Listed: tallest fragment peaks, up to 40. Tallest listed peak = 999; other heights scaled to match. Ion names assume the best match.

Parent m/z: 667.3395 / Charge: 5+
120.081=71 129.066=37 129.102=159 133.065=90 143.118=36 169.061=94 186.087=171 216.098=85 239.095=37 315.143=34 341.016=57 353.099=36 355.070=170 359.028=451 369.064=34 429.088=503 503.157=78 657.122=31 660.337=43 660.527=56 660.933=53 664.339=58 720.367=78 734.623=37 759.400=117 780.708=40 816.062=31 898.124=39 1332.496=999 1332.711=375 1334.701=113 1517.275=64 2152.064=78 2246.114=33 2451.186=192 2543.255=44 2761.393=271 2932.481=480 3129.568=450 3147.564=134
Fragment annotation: F immonium (120.081), b2-17 (169.061), b2 (186.087), y11^2+ (660.337), y6 (720.367), b14^2+ (759.400), y27^2+ (1517.275), y26 (2932.481), y28-18 (3129.568), y28 (3147.564)
ID: GQNTGIAFVSLKDWADRPGEENKVEAITMR (60%) or other (40%)
Precursor neutral mass: 3331.661 Da

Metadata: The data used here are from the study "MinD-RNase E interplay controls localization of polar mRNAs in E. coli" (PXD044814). Species of origin: Escherichia coli. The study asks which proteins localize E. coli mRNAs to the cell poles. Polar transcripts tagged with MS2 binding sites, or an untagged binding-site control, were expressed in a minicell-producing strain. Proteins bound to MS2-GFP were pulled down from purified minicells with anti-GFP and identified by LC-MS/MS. Conditions of this sample: strain: chi1488 (minicell-producing); material: minicells (cell poles); extract: anti-GFP pull-down of MS2-GFP-bound RNA, on-bead tryptic digest. Proteolysis was carried out with trypsin. The instrument used was Q Exactive Plus. Processing: isotope clusters collapsed and converted to charge 1; other peaks left as measured.